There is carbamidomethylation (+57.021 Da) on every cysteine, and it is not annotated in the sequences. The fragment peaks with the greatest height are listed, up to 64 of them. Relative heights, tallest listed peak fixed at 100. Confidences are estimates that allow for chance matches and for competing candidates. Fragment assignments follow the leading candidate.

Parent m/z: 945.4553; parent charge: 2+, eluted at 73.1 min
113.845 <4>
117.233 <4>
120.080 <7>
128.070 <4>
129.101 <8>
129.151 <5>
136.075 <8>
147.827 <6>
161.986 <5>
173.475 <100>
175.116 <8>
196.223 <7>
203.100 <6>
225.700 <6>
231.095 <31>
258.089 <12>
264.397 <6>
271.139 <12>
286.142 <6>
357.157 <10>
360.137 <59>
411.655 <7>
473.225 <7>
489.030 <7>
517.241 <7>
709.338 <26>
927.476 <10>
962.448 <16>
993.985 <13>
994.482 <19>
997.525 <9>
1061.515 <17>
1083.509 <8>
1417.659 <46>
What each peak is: {"y1-18": 129.10, "a2": 203.10, "b2": 231.10, "internal PC": 258.09, "internal VGN": 271.14, "internal PCV": 357.16, "b3": 360.14, "y12^2": 709.34, "y8": 962.45, "y9": 1061.52, "y12": 1417.66}
Suggested sequence: TEEIPCVVGNEEVWTK
ID confidence: probable
Could also be: none
Mods: only the fixed ones
Molecular formula: C82H128N20O29S
Intensity explained: 48%
Bonds covered: 5 of 15
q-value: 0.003
Observed mass: 1888.896 Da

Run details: The sample under study is from Labeo rohita. enzyme=trypsin. Fragment spectra were generated by HCD and measured on Orbitrap Fusion.